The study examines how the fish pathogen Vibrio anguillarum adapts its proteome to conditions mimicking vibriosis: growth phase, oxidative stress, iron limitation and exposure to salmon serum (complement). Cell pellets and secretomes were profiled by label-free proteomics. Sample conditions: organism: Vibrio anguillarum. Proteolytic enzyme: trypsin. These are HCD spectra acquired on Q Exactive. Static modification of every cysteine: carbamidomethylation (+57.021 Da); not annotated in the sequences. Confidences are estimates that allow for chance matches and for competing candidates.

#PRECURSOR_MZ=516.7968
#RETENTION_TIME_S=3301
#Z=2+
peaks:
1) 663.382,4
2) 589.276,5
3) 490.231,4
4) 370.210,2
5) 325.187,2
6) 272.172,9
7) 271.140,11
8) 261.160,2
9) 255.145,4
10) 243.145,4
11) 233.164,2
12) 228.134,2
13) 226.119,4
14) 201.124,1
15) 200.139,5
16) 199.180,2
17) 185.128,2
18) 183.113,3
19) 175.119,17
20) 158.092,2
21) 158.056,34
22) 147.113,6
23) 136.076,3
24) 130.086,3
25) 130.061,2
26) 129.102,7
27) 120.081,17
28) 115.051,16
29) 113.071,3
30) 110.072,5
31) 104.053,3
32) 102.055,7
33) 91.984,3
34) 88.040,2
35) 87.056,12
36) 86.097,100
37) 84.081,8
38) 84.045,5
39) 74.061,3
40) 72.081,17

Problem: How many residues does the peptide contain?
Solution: 8 residues in total.

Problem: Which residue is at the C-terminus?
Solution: R, arginine.

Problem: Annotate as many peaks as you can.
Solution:
175.12	y1 +R
663.38	y5
158.06	b1 +(carb)-N
271.14	b2 +L
370.21	b3 +V
158.09	y1-NH3
130.06	a1
243.15	a2
233.16	internal FI-CO
261.16	internal FI
72.08	immonium V
86.10	immonium L/I
87.06	immonium N
88.04	immonium D
120.08	immonium F

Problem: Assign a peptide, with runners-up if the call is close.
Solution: {"(carb)-NLVFIIDR": "90%"}

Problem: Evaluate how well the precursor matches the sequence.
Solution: By calculation the m/z is 516.7955, which means an error of +2.6 ppm.

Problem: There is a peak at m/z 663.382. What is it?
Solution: m/z 663.382 is due to y5, that is, the last 5 residues (FIIDR), charge 1+.